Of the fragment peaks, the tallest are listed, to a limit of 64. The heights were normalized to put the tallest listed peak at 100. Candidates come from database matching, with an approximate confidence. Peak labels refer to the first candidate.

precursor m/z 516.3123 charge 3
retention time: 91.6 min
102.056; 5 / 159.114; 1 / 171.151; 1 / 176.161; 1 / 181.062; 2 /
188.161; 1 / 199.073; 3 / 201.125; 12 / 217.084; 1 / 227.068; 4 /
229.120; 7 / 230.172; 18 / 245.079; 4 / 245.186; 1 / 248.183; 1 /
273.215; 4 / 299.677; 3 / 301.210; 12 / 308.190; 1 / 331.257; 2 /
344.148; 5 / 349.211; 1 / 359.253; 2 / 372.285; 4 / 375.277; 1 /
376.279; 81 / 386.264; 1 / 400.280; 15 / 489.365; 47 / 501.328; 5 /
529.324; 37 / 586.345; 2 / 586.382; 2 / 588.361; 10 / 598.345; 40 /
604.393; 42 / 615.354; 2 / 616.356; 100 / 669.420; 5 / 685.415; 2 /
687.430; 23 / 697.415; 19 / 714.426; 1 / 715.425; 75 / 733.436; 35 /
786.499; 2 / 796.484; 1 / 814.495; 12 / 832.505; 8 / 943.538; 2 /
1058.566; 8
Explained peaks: 376.279 is y1 +K(+229.16), 489.365 is y2 +I, 245.186 is y2++, 604.393 is y3 +D, 733.436 is y4 +E, 832.505 is y5 +V, 301.210 is b1 +(+229.16)-A, 400.280 is b2 +V, 529.324 is b3 +E, 616.356 is b4 +S, 715.425 is b5 +V, 814.495 is b6 +V, 943.538 is b7 +E, 1058.566 is b8 +D, 359.253 is y1-NH3, 586.382 is y3-H2O, 615.354 is y9-NH3++, 598.345 is b4-H2O, 697.415 is b5-H2O, 796.484 is b6-H2O, 273.215 is a1, 372.285 is a2, 501.328 is a3, 588.361 is a4, 687.430 is a5, 786.499 is a6, 199.073 is int(ES-H2O), 201.125 is int(VE-CO), 217.084 is int(ES), 227.068 is int(ED-H2O), 229.120 is int(VE), 245.079 is int(ED), 344.148 is int(VED), 102.056 is imm(E), 230.172 is intact tag
Ranking:
* (+229.16)-AVESVVEDIK(+229.16) | 0.99
Formula: C63[13C]8H121N13[15N]2O22; Mass error: +8.5 ppm; Matched intensity: 96%; Cleavages seen: 9 of 9; Protein match: Chaperonin GroEL (groEL, B8FNT7); Position in protein: 122-131; Order not shown by the fragments: none

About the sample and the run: Organism of origin: Desulfitobacterium hafniense DCB-2. The sample: strain: DCB-2; material: cells; extract: OFF-Gel peptide fraction; fraction: 01. The sample was digested using trypsin. Instrument: Orbitrap Fusion Lumos, HCD.